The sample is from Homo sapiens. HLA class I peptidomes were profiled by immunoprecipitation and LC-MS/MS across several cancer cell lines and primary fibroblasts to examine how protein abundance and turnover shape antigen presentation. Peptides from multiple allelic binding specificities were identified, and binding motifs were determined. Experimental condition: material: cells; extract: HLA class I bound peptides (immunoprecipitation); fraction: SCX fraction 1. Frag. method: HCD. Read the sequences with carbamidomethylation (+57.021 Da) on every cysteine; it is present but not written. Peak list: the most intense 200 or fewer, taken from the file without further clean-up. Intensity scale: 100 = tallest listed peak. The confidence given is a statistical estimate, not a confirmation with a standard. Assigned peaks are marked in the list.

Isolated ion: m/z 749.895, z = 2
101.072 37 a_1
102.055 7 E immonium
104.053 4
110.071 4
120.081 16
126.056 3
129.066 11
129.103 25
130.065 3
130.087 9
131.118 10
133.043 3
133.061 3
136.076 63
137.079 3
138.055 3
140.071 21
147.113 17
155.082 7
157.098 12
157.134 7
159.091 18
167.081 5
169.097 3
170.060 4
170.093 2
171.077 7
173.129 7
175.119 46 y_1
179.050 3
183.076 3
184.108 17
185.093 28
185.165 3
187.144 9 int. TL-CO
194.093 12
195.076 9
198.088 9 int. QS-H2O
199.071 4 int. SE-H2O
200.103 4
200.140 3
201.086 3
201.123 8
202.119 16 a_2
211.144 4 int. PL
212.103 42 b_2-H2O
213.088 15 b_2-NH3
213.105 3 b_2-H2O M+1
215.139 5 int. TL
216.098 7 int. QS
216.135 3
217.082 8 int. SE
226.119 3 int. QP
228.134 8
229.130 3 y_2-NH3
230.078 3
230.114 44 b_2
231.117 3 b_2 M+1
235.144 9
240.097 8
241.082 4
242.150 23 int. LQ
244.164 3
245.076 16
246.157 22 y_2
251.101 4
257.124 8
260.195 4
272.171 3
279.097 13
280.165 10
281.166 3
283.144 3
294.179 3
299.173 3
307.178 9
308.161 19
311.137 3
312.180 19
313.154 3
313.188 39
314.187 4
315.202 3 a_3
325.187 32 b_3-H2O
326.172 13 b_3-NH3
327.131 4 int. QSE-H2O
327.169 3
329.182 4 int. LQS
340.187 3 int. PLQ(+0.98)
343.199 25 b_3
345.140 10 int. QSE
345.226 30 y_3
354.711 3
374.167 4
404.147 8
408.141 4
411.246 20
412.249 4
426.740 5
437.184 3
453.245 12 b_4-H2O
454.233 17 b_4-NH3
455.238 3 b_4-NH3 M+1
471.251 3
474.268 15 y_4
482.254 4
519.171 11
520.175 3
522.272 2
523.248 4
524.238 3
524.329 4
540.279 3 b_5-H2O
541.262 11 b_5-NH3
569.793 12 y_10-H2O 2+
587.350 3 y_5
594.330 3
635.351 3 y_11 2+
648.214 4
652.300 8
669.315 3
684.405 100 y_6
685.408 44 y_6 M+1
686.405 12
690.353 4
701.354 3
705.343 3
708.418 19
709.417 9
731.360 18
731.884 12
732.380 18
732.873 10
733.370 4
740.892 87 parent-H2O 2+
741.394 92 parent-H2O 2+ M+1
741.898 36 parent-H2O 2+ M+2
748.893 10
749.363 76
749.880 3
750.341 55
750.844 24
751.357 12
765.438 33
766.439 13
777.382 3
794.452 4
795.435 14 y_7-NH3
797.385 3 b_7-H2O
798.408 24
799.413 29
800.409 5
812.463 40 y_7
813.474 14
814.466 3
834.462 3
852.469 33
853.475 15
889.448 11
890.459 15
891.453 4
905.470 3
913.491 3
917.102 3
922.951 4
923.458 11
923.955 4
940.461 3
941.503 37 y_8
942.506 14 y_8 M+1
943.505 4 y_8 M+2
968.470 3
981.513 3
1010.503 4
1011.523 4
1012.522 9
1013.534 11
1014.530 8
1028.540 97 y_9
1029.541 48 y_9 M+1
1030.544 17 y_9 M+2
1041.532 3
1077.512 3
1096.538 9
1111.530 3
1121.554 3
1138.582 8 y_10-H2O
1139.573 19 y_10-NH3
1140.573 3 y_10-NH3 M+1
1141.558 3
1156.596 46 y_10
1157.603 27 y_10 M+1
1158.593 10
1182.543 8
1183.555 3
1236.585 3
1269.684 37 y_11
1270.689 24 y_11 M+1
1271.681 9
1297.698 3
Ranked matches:
- QTLQSEQPLQ(+0.98)VAR (confident, 99%)
Mods: deamidation on Q10
Formula: C63H107N19O23
Taxon: Homo sapiens
Observed mass: 1497.775 Da
Stretches of unproven order: Q1-T2